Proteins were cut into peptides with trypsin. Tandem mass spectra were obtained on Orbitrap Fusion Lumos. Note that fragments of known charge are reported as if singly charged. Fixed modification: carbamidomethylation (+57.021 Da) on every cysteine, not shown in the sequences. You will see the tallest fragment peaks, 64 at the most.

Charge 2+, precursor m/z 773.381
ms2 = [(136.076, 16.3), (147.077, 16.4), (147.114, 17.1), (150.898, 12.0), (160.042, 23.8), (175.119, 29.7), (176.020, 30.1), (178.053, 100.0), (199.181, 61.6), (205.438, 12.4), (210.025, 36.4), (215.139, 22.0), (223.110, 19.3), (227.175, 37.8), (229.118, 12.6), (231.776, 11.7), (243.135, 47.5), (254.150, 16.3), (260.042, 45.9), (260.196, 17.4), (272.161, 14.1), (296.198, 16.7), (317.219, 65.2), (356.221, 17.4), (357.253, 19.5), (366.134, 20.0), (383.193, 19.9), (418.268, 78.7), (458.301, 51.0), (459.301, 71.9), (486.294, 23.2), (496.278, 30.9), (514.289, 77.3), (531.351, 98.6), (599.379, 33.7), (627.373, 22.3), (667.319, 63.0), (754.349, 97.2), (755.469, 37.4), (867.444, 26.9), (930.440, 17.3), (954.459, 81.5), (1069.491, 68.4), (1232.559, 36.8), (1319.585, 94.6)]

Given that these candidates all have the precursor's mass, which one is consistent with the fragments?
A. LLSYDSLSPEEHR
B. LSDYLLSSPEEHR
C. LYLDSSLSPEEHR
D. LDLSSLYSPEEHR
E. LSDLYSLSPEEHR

A. Series b and y, matched ions: 9 for A, 4 for B, 5 for C, 4 for D and 5 for E.

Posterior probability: 99%
Explained peaks: 754.349 (y6), 1319.585 (y11), 954.459 (y8), 1069.491 (y9), 667.319 (y5), 199.181 (a2), 227.175 (b2), 1232.559 (y10), 175.119 (y1), 867.444 (y7), 296.198 (b3-H2O), 136.076 (Imm-Y)